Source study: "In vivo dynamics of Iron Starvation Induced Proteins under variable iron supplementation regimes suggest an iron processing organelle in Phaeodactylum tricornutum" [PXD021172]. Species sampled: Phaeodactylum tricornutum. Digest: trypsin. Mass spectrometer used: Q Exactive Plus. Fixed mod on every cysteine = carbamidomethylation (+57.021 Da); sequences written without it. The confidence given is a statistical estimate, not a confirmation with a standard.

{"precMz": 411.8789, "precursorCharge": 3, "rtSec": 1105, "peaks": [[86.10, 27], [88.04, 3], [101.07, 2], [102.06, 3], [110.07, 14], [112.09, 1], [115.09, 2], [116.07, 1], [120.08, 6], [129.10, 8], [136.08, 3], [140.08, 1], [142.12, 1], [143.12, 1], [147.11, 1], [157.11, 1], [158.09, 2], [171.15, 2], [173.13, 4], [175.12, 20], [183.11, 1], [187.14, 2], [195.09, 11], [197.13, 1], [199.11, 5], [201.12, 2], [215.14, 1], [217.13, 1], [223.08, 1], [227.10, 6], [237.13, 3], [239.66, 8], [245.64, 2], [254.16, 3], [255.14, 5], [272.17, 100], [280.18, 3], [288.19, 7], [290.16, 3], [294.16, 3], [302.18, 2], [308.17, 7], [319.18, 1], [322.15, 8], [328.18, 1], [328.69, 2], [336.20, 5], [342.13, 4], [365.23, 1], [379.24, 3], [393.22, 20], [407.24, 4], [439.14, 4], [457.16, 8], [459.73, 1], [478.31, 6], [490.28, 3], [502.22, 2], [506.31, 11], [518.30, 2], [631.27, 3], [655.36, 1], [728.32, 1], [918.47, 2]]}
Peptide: VVHGIPEDDPR
Confidence in the match: 99%
Share of listed intensity explained: 75%
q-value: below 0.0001
Protein match: H(+)-exporting diphosphatase (PHATR_21183, B5Y460)
Protein's organism: Phaeodactylum tricornutum
Neutral mass: 1232.615 Da
Stretches of unproven order: V1-H3
Peak annotations: y1 = 175.12, y2 = 272.17, y4 = 502.22, y5 = 631.27, y6 = 728.32, b3 = 336.20, b4 = 393.22, b5 = 506.31, b6^2 = 302.18, y1-H2O = 157.11, y1-NH3 = 158.09, y2-H2O = 254.16, y2-NH3 = 255.14, a2 = 171.15, a4 = 365.23, a5 = 478.31, HG internal = 195.09, PE-CO internal = 199.11, PE internal = 227.10, VH internal = 237.13, VHG internal = 294.16, HGI internal = 308.17, PED internal = 342.13, VHGI internal = 407.24, PEDD internal = 457.16, immonium L/I = 86.10, immonium D = 88.04, immonium E = 102.06, immonium H = 110.07, immonium R-NH3 = 112.09